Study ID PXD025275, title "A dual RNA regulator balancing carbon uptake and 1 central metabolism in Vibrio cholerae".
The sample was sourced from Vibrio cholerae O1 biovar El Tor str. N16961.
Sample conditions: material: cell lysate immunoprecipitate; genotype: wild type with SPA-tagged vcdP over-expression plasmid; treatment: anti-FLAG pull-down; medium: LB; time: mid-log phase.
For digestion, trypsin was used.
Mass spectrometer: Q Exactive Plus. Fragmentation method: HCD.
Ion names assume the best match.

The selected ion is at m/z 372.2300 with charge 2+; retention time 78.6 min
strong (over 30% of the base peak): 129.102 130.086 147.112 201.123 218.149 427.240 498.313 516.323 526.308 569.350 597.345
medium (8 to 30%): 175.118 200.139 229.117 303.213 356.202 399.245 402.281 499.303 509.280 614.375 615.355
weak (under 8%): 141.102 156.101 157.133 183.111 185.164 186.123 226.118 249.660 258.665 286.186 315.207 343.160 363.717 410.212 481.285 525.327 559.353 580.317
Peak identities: y1 +K (147.112) | y2 +A (218.149) | b3 +RAQ (356.202) | b4 +A (427.240) | b5 +V (526.308) | b6 +A (597.345) | y1-18 (129.102) | y1-17 (130.086) | y2-18 (200.139) | y2-17 (201.123) | b4-17 (410.212) | b5-17 (509.280) | b6-17 (580.317) | a4 (399.245) | a5 (498.313) | a6 (569.350) | prec-17(2+) (363.717)
Best hit: RAQAVAK (99%)
Modified residues: none; Molecular formula: C31H58N12O9; Mass error: +0.6 ppm; Bonds covered: 4 of 6; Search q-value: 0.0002; Residues whose order the peaks leave open: R1-Q3